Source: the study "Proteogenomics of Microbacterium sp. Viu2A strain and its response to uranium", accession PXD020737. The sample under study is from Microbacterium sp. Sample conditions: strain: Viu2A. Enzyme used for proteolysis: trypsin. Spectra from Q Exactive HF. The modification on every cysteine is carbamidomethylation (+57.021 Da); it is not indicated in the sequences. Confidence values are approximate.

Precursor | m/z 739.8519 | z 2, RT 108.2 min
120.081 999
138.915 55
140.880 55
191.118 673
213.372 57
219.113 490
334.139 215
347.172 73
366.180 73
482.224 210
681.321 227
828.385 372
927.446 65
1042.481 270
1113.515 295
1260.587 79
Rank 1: AFFADVFAQYGDK
Confidence: 99%
Lower-ranked matches: nothing close
Chemical formula: C71H95N15O20
Calculated monoisotopic mass: 1477.6878 Da
Intensity explained: 96%
Bonds covered: 7 of 12
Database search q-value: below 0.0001
Precursor neutral mass: 1477.689 Da
Annotation:
120.081 999 immonium F
138.915 55 unassigned
140.880 55 unassigned
191.118 673 a2
213.372 57 unassigned
219.113 490 b2
334.139 215 int FAD
347.172 73 int FAQ
366.180 73 b3
482.224 210 y4
681.321 227 y6
828.385 372 y7
927.446 65 y8
1042.481 270 y9
1113.515 295 y10
1260.587 79 y11